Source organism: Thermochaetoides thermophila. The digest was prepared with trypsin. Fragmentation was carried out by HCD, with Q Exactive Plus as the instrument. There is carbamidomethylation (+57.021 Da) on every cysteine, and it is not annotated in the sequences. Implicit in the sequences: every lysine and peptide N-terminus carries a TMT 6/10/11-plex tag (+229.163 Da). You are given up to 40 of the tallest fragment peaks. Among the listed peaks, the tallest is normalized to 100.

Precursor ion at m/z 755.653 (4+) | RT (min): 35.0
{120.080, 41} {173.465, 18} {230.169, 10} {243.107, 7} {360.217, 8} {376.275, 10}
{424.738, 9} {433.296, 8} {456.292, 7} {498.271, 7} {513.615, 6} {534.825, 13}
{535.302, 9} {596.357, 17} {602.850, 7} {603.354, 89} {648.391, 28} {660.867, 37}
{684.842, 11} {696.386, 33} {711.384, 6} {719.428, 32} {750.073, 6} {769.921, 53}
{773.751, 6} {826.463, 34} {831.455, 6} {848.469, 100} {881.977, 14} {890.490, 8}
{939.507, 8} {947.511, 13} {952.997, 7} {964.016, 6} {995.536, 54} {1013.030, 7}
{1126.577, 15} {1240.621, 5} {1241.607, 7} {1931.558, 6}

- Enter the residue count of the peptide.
  Number of residues: 20.

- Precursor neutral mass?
  Result 3018.583 Da; calc: (m/z − 1.00728) × 4.

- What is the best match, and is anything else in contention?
  #1 GFTLAEFMNQLFAN(deam)HKDYGK (98%)

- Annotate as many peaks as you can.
  Imm-F 120.080, cleaved tag 230.169, int NQ 243.107, y1 376.275, y2 433.296, y9³⁺ 513.615, y5²⁺ 534.825, b3 535.302, y3 596.357, y6²⁺ 603.354, b4 648.391, y7²⁺ 660.867, y8²⁺ 696.386, y4 711.384, b5 719.428, y9²⁺ 769.921, y10²⁺ 826.463, b6 848.469, y11-NH3²⁺ 881.977, y11²⁺ 890.490, y12²⁺ 947.511, b7 995.536, y13²⁺ 1013.030, b8 1126.577, b9 1240.621

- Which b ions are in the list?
  b3, b4, b5, b6, b7, b8 and b9.